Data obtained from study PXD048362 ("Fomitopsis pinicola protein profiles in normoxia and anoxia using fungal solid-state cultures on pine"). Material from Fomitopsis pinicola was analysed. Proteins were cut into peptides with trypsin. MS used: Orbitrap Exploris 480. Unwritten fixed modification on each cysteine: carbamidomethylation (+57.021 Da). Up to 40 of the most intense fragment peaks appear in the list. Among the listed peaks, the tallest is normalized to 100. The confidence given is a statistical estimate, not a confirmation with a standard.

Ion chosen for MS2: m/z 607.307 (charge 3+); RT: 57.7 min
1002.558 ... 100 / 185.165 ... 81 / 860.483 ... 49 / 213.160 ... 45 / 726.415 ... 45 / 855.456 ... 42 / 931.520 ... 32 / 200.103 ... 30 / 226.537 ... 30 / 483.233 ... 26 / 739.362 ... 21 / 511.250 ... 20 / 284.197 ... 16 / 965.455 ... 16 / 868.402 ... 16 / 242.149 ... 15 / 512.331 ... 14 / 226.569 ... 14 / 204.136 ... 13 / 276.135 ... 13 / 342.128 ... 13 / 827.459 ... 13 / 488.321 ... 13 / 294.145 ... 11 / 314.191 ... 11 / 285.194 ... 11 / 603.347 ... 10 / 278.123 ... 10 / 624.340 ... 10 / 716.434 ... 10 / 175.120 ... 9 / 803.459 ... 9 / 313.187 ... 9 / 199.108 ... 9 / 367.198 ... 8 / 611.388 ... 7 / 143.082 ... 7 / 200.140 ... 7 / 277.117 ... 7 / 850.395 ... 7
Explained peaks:
204.136 → y2 +GK
367.198 → y3 +Y
511.250 → y5 +GS
624.340 → y6 +L
739.362 → y7 +D
868.402 → y8 +E
965.455 → y9 +P
483.233 → y9++
611.388 → b5
726.415 → b6 +D
855.456 → b7 +E
850.395 → y8-H2O
827.459 → a7
342.128 → int. DEP
Likeliest peptide: LRLEVDEPEDLGSYGK (confidence 99%)
Mods: none
Formula: C79H126N20O29
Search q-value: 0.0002
Observed mass: 1818.899 Da
Probable second peptide in the scan: LVAAGSLDTIVR, 2+, precursor 607.86. Ions: y1 175.120, b2 213.160, b3 284.197, y4 488.321, y5 603.347, y6 716.434, y7 803.459, y8 860.483, y9 931.520, y10 1002.558